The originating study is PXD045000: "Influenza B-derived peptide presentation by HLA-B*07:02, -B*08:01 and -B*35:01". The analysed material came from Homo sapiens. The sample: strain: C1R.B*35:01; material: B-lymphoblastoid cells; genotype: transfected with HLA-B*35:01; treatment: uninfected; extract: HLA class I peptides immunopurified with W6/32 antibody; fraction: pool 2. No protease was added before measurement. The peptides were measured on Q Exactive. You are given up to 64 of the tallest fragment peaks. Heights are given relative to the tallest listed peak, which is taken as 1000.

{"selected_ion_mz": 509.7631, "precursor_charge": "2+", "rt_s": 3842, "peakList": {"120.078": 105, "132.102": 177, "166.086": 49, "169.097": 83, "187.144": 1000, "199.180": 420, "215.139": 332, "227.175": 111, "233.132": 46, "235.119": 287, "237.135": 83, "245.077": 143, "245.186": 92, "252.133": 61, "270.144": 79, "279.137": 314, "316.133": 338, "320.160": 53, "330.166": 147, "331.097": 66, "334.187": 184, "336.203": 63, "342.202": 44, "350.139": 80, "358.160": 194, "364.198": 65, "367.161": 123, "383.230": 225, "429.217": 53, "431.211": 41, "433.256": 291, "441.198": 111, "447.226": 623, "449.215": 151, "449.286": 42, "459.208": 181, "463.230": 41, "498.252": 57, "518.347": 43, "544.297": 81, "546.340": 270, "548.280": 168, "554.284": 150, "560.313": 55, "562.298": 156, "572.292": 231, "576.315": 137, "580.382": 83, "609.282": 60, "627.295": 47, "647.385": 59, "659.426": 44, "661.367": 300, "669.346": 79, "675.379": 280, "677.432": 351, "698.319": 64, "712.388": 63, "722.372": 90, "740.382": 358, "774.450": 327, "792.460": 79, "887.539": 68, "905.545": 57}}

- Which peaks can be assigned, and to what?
  132.102: y1 +L; 279.137: y2 +M[Oxidation]; 447.226: y4 +PA; 560.313: y5 +L; 215.139: b2 +TL; 330.166: b3 +D; 459.208: b4 +E; 572.292: b5 +L; 669.346: b6 +P; 740.382: b7 +A; 383.230: y4-CH4SO; 429.217: y4-H2O; 441.198: b4-H2O; 554.284: b5-H2O; 722.372: b7-H2O; 187.144: a2; 431.211: a4; 544.297: a5; 712.388: a7; 316.133: internal PAM[Oxidation]; 358.160: internal LDE

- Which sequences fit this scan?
  TLDELPAM[Oxidation]L - confident, 99%

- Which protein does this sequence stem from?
  Lysine-specific demethylase 5C (KDM5C, P41229), residues 752 to 760.

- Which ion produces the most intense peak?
  The peak at m/z 187.144 comes from a2, that is, the first 2 residues (TL), charge 1+, minus CO.